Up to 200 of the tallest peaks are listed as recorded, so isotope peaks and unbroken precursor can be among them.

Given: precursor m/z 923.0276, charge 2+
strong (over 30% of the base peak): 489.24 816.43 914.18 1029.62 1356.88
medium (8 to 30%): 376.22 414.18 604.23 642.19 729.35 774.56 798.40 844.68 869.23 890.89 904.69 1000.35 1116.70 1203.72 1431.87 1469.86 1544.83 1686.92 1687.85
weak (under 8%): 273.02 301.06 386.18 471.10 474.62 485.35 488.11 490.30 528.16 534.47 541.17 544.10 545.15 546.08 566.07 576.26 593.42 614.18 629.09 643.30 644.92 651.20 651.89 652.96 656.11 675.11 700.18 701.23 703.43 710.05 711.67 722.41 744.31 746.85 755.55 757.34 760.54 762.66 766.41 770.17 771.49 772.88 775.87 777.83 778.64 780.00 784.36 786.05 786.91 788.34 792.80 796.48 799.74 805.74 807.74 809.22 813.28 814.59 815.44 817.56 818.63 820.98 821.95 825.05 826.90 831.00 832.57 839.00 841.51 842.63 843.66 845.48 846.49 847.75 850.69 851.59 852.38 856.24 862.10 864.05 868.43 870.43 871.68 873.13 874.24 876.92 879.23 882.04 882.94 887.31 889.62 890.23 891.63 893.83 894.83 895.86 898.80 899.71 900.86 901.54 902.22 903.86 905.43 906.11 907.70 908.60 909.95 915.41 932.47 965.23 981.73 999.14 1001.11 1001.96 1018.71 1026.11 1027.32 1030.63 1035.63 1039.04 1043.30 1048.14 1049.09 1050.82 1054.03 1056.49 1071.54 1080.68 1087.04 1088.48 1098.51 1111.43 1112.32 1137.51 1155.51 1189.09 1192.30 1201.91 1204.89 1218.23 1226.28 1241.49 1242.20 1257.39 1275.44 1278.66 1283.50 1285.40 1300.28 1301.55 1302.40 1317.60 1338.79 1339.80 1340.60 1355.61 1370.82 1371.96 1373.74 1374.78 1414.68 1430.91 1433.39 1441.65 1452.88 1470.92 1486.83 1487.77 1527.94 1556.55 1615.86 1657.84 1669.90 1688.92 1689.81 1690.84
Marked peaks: 376.22 is y1 +K[TMT6plex]; 489.24 is y2 +I; 604.23 is y3 +D; 774.56 is y4 +K[Acetyl]; 1029.62 is y7 +PSA; 1116.70 is y8 +S; 1203.72 is y9 +S; 1317.60 is y10 +N; 1374.78 is y11 +G; 1431.87 is y12 +G; 1544.83 is y13 +L; 301.06 is b1 +[TMT6plex]-A; 414.18 is b2 +L; 642.19 is b5 +GGN; 729.35 is b6 +S; 816.43 is b7 +S; 1000.35 is b9 +PS; 1071.54 is b10 +A; 1356.88 is b12 +K[Acetyl]D; 1469.86 is b13 +I; 1414.68 is y12-NH3; 798.40 is b7-H2O; 1338.79 is b12-H2O; 1339.80 is b12-NH3; 386.18 is a2; 914.18 is precursor-H2O^2+; 490.30 is y2 isotope; 643.30 is b5 isotope; 817.56 is b7 isotope; 1030.63 is y7 isotope; 1204.89 is y9 isotope; 1340.60 is b12-NH3 isotope; 1470.92 is b13 isotope
First choice: [TMT6plex]-ALGGNSSPSAK[Acetyl]DIK[TMT6plex]
Estimated confidence: very high, 99%
Formula: C74[13C]8H139N19[15N]2O26; Monoisotopic mass: 1844.0409 Da; Matched intensity: 54%; From protein: Large ribosomal subunit protein P2 (RPLP2, P05387); Residues: 11-24; Taxon: Homo sapiens; Precursor neutral mass: 1844.041 Da; Order not fixed by the main ion series: P8-S9

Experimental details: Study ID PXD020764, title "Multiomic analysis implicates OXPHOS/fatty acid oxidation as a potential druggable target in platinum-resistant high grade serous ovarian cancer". This one is from Homo sapiens. The sample: material: cells; health: high grade serous ovarian cancer; extract: acetyl-lysine peptide enrichment (acetylome); multiplexed conditions: cell line pairs (platinum-sensitive and resistant), carboplatin 8 h, 24 h or vehicle, plus bridge channel. The proteins had been digested by trypsin. MS2 spectra: CID, acquired on Orbitrap Fusion. MS2 resolution: low (0.5 m/z tolerance).